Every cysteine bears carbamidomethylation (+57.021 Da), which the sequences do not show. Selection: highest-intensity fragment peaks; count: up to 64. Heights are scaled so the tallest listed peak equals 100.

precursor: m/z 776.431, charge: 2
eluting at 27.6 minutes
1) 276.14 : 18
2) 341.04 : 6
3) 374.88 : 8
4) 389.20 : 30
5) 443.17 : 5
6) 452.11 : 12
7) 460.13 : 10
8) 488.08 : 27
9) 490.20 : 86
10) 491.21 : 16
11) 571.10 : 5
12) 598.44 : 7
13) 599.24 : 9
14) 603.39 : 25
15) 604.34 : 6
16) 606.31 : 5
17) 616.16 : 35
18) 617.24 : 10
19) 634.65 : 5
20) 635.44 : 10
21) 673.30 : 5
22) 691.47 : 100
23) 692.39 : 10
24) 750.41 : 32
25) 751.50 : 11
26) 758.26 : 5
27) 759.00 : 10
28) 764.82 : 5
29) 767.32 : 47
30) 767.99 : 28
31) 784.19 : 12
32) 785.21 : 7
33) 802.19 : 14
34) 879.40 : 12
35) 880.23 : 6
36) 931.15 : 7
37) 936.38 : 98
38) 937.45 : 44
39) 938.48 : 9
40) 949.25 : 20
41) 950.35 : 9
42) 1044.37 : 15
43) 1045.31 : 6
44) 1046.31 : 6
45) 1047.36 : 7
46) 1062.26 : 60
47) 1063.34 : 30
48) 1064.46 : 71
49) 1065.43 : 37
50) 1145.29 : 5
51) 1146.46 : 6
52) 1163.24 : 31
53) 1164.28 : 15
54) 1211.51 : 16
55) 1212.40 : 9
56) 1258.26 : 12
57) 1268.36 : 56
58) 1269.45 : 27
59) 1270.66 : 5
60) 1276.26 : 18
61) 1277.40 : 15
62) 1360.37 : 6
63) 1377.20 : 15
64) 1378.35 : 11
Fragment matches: 276.14 -> y2+, 389.20 -> y3+, 490.20 -> y4+, 603.39 -> y5+, 750.41 -> y6+, 879.40 -> y7+, 936.38 -> y8+, 1064.46 -> y9+, 1211.51 -> y10+, 606.31 -> y10++, 1268.36 -> y11+, 634.65 -> y11++, 691.47 -> y12++, 341.04 -> b4+, 488.08 -> b5+, 616.16 -> b6+, 673.30 -> b7+, 802.19 -> b8+, 949.25 -> b9+, 1062.26 -> b10+, 1163.24 -> b11+, 1046.31 -> y9-H2O+, 1047.36 -> y9-NH3+, 599.24 -> b6-NH3+, 784.19 -> b8-H2O+, 931.15 -> b9-H2O+, 1044.37 -> b10-H2O+, 1145.29 -> b11-H2O+, 1146.46 -> b11-NH3+, 460.13 -> a5+, 767.32 -> precursor-H2O++, 491.21 -> y4+ 13C, 604.34 -> y5+ 13C, 617.24 -> b6+ 13C, 751.50 -> y6+ 13C, 880.23 -> y7+ 13C, 937.45 -> y8+ 13C, 950.35 -> b9+ 13C, 1063.34 -> b10+ 13C, 1065.43 -> y9+ 13C, 1164.28 -> b11+ 13C, 1212.40 -> y10+ 13C, 1269.45 -> y11+ 13C
Candidate: GLIGFQGEFLTLTR [confident, 99%]
Bond coverage: 11 of 13
Order not fixed by the main ion series: G1-L2, T13-R14

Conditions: The digestion used trypsin. Tandem mass spectra were obtained on LTQ Orbitrap. Low-resolution MS/MS; allow 0.5 m/z on fragment masses.